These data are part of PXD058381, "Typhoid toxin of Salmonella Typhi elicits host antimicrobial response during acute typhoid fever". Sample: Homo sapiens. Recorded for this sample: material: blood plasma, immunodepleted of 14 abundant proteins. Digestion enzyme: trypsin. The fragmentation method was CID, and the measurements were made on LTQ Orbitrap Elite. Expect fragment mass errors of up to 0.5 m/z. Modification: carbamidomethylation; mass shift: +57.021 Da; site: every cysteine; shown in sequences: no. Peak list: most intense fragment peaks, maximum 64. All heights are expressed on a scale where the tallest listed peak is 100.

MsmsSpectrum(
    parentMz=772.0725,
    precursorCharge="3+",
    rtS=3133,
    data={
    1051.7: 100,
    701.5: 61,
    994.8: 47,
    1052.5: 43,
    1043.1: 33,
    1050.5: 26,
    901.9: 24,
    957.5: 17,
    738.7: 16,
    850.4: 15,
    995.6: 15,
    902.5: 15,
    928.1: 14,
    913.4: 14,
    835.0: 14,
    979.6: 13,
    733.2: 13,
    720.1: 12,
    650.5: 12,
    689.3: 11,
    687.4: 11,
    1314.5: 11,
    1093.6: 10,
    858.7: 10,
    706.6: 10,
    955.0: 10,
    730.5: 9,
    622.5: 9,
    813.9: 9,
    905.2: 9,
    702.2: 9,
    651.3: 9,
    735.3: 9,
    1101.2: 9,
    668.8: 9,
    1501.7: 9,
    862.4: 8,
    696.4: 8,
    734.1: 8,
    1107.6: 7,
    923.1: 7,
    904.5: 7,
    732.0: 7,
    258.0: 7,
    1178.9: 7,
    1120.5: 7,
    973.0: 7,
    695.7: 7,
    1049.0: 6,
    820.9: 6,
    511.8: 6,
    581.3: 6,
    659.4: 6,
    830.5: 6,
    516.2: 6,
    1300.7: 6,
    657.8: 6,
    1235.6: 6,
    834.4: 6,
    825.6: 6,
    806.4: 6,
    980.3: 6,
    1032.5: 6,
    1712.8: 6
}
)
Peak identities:
y2-H2O 258.0
b10-H2O++ 516.2
b13-H2O++ 659.4
b13++ 668.8
y19+++ 701.5
b14++ or y13++ 733.2
b15++ 806.4
y7 850.4
y15++ 858.7
y16++ 901.9
b17++ 928.1
y17-NH3++ or y17-H2O++ 957.5
y8 979.6
y18++ 994.8
y9 1050.5
y19++ 1051.7
y20++ 1101.2
Likeliest peptide: LVNGQSHISLSKAEFQDALEK
Est. probability: 0.99
Alternatives: -
Modified residues: none; Error: -0.3 ppm; Bond coverage: 10 of 20; Measured neutral mass: 2313.196 Da; Residues whose order the peaks leave open: G4-Q5, H7-K12, Q16-D17, A18-K21